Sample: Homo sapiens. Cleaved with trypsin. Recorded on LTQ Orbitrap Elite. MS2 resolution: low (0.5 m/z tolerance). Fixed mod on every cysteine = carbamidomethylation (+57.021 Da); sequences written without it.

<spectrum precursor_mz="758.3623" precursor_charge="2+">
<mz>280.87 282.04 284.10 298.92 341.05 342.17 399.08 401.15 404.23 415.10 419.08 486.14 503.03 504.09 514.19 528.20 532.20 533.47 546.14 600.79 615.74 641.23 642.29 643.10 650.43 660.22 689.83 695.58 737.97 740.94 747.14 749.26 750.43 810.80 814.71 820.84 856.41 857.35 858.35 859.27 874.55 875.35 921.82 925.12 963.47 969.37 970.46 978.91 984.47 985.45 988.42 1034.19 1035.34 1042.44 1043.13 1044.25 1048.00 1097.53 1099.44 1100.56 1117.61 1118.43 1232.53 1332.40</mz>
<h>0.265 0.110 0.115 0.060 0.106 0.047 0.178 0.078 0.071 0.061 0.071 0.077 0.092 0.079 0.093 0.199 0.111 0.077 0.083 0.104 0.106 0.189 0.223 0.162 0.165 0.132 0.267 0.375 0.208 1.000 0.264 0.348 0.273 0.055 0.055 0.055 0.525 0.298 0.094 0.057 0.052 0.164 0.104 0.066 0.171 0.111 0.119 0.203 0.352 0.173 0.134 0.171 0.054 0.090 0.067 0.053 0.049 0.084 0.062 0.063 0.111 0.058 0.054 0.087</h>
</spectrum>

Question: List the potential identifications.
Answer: DTDSLQSQIEDVR[Label:13C(6)15N(4)]
Confidence: almost certain, 99%

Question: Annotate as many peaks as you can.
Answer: 284.10 y2, 399.08 y3, 528.20 y4, 641.23 y5, 856.41 y7, 984.47 y8, 1097.53 y9, 650.43 y11^2, 419.08 b4, 532.20 b5, 660.22 b6, 747.14 b7, 875.35 b8, 988.42 b9, 1232.53 b11, 401.15 b4-H2O, 514.19 b5-H2O, 642.29 b6-H2O, 970.46 b9-H2O, 1099.44 b10-H2O, 1100.56 b10-NH3, 749.26 precursor-H2O^2, 985.45 y8 iso1